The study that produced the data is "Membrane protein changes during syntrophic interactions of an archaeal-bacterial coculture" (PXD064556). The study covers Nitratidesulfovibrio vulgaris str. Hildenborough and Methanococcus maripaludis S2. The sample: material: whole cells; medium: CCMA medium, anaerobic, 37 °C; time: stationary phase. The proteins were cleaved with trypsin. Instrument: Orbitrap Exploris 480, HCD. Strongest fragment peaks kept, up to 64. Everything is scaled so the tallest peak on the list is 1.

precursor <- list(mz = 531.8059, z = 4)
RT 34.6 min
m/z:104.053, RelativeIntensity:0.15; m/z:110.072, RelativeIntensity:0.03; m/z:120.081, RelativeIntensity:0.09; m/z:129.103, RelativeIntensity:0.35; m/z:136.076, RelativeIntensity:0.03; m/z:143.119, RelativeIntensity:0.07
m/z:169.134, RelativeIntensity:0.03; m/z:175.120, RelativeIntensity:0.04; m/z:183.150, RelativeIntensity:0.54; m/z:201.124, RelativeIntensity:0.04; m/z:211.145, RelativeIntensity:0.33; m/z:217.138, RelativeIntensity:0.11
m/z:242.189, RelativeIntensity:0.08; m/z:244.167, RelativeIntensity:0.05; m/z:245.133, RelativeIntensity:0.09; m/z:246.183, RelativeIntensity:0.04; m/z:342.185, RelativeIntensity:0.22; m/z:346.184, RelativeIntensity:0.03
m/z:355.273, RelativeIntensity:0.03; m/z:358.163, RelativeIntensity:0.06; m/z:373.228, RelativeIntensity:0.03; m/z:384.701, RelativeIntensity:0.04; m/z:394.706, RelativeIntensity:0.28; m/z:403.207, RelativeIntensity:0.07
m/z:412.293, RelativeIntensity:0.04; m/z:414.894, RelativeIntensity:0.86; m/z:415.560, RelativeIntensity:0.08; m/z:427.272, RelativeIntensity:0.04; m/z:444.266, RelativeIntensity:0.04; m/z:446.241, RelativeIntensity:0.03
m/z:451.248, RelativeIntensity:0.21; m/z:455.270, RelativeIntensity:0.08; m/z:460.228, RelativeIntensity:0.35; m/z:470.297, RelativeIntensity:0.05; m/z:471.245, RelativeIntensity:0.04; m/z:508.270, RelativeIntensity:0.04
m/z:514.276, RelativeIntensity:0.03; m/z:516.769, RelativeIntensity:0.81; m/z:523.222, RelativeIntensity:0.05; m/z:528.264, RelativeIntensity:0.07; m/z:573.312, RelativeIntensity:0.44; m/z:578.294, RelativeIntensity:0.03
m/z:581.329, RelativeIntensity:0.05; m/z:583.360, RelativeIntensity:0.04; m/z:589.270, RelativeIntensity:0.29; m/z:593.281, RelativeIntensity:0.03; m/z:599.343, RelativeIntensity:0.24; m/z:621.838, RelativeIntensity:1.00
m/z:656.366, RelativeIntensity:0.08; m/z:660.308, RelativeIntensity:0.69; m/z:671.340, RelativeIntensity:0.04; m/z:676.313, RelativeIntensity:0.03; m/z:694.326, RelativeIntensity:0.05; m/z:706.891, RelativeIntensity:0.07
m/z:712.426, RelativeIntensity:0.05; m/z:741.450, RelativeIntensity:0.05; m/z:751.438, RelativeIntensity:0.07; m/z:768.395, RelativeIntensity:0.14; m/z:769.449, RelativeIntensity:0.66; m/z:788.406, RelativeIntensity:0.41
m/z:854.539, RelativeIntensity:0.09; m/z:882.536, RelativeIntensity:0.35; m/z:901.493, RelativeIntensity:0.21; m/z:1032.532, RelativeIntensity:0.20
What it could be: {"KLIDEIGLPIMLKAEGGGGGR": "99%"}
PTMs: none | Calculated mass: 2123.1773 Da | Precursor mass error: +8.1 ppm | Cleavages seen: 17 of 20 | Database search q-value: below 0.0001 | Source protein: Pyruvate carboxylase (DVU_1834, Q72B06) | Protein positions: 148-168 | Measured neutral mass: 2123.194 Da | Order not shown by the fragments: K1-L2
Assignments:
m/z:104.053, RelativeIntensity:0.15, id:immonium M; m/z:110.072, RelativeIntensity:0.03, id:?; m/z:120.081, RelativeIntensity:0.09, id:?; m/z:129.103, RelativeIntensity:0.35, id:?; m/z:136.076, RelativeIntensity:0.03, id:?; m/z:143.119, RelativeIntensity:0.07, id:?
m/z:169.134, RelativeIntensity:0.03, id:b3-H2O(2+); m/z:175.120, RelativeIntensity:0.04, id:y1; m/z:183.150, RelativeIntensity:0.54, id:int LP-CO; m/z:201.124, RelativeIntensity:0.04, id:?; m/z:211.145, RelativeIntensity:0.33, id:int LP; m/z:217.138, RelativeIntensity:0.11, id:int IM-CO
m/z:242.189, RelativeIntensity:0.08, id:b2; m/z:244.167, RelativeIntensity:0.05, id:?; m/z:245.133, RelativeIntensity:0.09, id:int IM; m/z:246.183, RelativeIntensity:0.04, id:?; m/z:342.185, RelativeIntensity:0.22, id:int PIM; m/z:346.184, RelativeIntensity:0.03, id:y4
m/z:355.273, RelativeIntensity:0.03, id:b3; m/z:358.163, RelativeIntensity:0.06, id:int IDE; m/z:373.228, RelativeIntensity:0.03, id:int MLK; m/z:384.701, RelativeIntensity:0.04, id:?; m/z:394.706, RelativeIntensity:0.28, id:y9(2+); m/z:403.207, RelativeIntensity:0.07, id:y5
m/z:412.293, RelativeIntensity:0.04, id:?; m/z:414.894, RelativeIntensity:0.86, id:y13(3+); m/z:415.560, RelativeIntensity:0.08, id:?; m/z:427.272, RelativeIntensity:0.04, id:?; m/z:444.266, RelativeIntensity:0.04, id:int MLKA; m/z:446.241, RelativeIntensity:0.03, id:?
m/z:451.248, RelativeIntensity:0.21, id:y10(2+); m/z:455.270, RelativeIntensity:0.08, id:int LPIM; m/z:460.228, RelativeIntensity:0.35, id:y6; m/z:470.297, RelativeIntensity:0.05, id:b4; m/z:471.245, RelativeIntensity:0.04, id:int LIDE; m/z:508.270, RelativeIntensity:0.04, id:?
m/z:514.276, RelativeIntensity:0.03, id:?; m/z:516.769, RelativeIntensity:0.81, id:y11(2+); m/z:523.222, RelativeIntensity:0.05, id:?; m/z:528.264, RelativeIntensity:0.07, id:?; m/z:573.312, RelativeIntensity:0.44, id:y12(2+); m/z:578.294, RelativeIntensity:0.03, id:?
m/z:581.329, RelativeIntensity:0.05, id:b5-H2O; m/z:583.360, RelativeIntensity:0.04, id:?; m/z:589.270, RelativeIntensity:0.29, id:y7; m/z:593.281, RelativeIntensity:0.03, id:?; m/z:599.343, RelativeIntensity:0.24, id:b5; m/z:621.838, RelativeIntensity:1.00, id:y13(2+)
m/z:656.366, RelativeIntensity:0.08, id:?; m/z:660.308, RelativeIntensity:0.69, id:y8; m/z:671.340, RelativeIntensity:0.04, id:?; m/z:676.313, RelativeIntensity:0.03, id:?; m/z:694.326, RelativeIntensity:0.05, id:?; m/z:706.891, RelativeIntensity:0.07, id:y15(2+)
m/z:712.426, RelativeIntensity:0.05, id:b6; m/z:741.450, RelativeIntensity:0.05, id:a7; m/z:751.438, RelativeIntensity:0.07, id:b7-H2O; m/z:768.395, RelativeIntensity:0.14, id:?; m/z:769.449, RelativeIntensity:0.66, id:b7; m/z:788.406, RelativeIntensity:0.41, id:y9
m/z:854.539, RelativeIntensity:0.09, id:a8; m/z:882.536, RelativeIntensity:0.35, id:b8; m/z:901.493, RelativeIntensity:0.21, id:y10; m/z:1032.532, RelativeIntensity:0.20, id:y11
Probably mixed in: KAMDFTMPYFDVK/3 at m/z 531.59, with y2 246.18, b5 593.28, y5 671.34, b6 694.33, y6 768.40